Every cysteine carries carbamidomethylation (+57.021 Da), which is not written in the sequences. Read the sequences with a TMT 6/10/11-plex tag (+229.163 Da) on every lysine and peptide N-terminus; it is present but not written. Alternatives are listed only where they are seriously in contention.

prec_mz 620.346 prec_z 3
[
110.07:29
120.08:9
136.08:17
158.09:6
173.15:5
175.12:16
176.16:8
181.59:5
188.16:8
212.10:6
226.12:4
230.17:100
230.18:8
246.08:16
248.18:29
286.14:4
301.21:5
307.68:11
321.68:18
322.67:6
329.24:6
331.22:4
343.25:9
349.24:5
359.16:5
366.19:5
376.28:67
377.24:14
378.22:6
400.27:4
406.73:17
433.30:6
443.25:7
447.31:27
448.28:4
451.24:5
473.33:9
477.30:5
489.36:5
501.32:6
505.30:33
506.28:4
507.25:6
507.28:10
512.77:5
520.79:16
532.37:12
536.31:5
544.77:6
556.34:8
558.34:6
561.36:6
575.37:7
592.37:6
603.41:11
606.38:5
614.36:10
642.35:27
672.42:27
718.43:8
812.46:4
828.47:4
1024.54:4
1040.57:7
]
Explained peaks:
376.28 → y1
447.31 → y2
575.37 → y3
672.42 → y4
377.24 → b1
505.30 → b2
642.35 → b3
321.68 → b3^2
378.22 → b4^2
812.46 → b5
406.73 → b5^2
1040.57 → b7
520.79 → b7^2
558.34 → y3-17
349.24 → a1
477.30 → a2
614.36 → a3
226.12 → int. PQ
286.14 → int. GLD
110.07 → imm. H
120.08 → imm. F
230.17 → intact tag
Assignment: FQHLGLDM[Oxidation]PQAK, 0.99
Mods: oxidation on M8
Calculated mass: 1858.0177 Da
Share of listed intensity explained: 58%
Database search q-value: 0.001
Precursor neutral mass: 1858.016 Da

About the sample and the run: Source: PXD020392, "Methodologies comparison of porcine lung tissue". Sample: Sus scrofa domesticus. The proteins were cleaved with trypsin. The spectra come from Orbitrap Fusion Lumos, and fragmentation was by HCD.